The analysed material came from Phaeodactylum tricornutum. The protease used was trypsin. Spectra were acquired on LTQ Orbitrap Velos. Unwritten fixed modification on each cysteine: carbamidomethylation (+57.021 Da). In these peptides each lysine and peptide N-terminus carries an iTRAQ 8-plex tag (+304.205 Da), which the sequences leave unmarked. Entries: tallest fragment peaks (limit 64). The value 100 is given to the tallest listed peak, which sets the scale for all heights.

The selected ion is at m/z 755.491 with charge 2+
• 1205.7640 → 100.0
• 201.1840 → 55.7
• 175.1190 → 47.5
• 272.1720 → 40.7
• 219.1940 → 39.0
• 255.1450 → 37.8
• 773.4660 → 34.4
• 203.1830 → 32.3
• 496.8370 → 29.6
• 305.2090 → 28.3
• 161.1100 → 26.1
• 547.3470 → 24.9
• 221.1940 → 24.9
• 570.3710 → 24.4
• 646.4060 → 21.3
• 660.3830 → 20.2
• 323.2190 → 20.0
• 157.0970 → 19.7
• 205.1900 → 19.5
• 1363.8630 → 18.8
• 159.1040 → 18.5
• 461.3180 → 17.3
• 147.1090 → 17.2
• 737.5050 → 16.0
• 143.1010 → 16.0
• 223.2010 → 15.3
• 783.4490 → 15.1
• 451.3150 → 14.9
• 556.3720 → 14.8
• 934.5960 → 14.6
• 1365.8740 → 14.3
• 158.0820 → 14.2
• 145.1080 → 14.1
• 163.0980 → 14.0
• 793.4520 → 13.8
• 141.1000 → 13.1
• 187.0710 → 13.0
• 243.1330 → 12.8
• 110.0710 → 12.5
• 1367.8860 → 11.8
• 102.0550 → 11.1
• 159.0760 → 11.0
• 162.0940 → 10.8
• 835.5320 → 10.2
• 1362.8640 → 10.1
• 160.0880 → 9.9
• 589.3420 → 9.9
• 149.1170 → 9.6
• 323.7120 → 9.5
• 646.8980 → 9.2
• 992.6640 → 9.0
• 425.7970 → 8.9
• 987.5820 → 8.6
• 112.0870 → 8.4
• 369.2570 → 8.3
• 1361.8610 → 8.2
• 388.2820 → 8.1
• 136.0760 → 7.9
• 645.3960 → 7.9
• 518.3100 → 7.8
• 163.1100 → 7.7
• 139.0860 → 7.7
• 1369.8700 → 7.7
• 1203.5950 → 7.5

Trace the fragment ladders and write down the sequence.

The 2+ precursor ion, m/z 755.491, has neutral mass 1508.967 Da.

y ladder, read from the C-terminal end, beginning with water plus a proton (19.018):
y1 175.1190: +156.1012 = R
y2 272.1720: +97.0530 = P
y4 518.3100: +246.1380 = a gap that fits F + V (order open)
y5 589.3420: +71.0320 = A
y6 660.3830: +71.0410 = A
y7 773.4660: +113.0830 = L/I
The whole peptide (MH+) lies 736.51 above the last y ion, matching K(+304.21) with the terminal +304.21

b series, read from the N-terminus, beginning at a proton (1.007):
b1 737.5050: +736.4977 = K(+304.21) with the terminal +304.21
b(n) 992.6640: +255.1590 = a gap that fits R + V (order open)

These singly charged ions give only part of the sequence: KLAA<246.1380>PR. Leu and Ile weigh the same, so both are written L.

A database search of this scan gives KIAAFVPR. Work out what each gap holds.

- FV: calculated 246.137, observed 246.1380
Peptide mass: 1508.965 Da (calculated).

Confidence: firm
Annotation: 175.1190 = y1, 272.1720 = y2, 518.3100 = y4, 589.3420 = y5, 660.3830 = y6, 773.4660 = y7, 737.5050 = b1, 992.6640 = b4, 496.8370 = b4 2+, 570.3710 = b5 2+, 255.1450 = y2-NH3, 112.0870 = imm. R-NH3, 305.2090 = intact tag